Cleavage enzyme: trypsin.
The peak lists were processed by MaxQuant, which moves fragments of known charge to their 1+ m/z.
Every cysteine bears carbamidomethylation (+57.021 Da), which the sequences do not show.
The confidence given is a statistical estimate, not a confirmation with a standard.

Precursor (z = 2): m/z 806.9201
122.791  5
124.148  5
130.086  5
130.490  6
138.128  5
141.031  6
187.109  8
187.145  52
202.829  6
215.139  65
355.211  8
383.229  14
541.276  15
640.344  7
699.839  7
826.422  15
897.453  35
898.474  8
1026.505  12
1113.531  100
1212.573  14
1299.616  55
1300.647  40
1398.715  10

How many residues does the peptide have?
15 residues.

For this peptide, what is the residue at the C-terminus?
Lysine, i.e. K.

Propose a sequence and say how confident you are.
1. TLVSVSEAWVADHAK (99%)

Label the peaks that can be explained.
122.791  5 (unassigned)
124.148  5 (unassigned)
130.086  5 (y1-17)
130.490  6 (unassigned)
138.128  5 (unassigned)
141.031  6 (unassigned)
187.109  8 (internal VS)
187.145  52 (a2)
202.829  6 (unassigned)
215.139  65 (b2)
355.211  8 (y3)
383.229  14 (b4-18)
541.276  15 (y5)
640.344  7 (y6)
699.839  7 (unassigned)
826.422  15 (y7)
897.453  35 (y8)
898.474  8 (unassigned)
1026.505  12 (y9)
1113.531  100 (y10)
1212.573  14 (unassigned)
1299.616  55 (unassigned)
1300.647  40 (unassigned)
1398.715  10 (y13)

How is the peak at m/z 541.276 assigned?
m/z 541.276 corresponds to y5, i.e. the last 5 residues (ADHAK), charge 1+.

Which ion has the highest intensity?
m/z 1113.531, ion y10, the last 10 residues (SEAWVADHAK), charge 1+.